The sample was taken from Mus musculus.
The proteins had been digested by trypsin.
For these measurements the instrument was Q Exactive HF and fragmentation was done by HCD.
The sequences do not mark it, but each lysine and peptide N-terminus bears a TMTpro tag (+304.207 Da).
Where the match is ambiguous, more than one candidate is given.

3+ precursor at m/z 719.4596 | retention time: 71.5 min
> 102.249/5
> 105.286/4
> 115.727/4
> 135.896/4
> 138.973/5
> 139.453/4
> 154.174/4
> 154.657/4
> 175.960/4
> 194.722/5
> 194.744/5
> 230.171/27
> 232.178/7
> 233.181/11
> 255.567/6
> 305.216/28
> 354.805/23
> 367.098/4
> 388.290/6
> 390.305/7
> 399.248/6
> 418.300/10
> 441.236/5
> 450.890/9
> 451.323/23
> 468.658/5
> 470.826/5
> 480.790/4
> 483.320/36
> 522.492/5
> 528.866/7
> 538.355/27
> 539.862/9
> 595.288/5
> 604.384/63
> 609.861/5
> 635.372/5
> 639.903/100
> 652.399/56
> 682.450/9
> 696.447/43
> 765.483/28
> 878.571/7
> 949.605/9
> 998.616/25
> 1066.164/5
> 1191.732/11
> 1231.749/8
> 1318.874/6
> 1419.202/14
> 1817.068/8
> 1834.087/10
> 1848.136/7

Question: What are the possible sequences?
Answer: LKDLEALLNSK
Est. probability: 99%

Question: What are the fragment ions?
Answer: 305.22 is intact tag | 390.31 is a1 | 418.30 is b1 | 451.32 is y1 | 483.32 is b3 2+ | 538.36 is y2 | 539.86 is b4 2+ | 604.38 is b5 2+ | 635.37 is y3-NH3 | 639.90 is b6 2+ | 652.40 is y3 | 696.45 is b7 2+ | 765.48 is y4 | 878.57 is y5 | 949.61 is y6 | 1191.73 is y8

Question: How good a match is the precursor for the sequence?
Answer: Against the calculated m/z of 719.4539, the error is +8.0 ppm.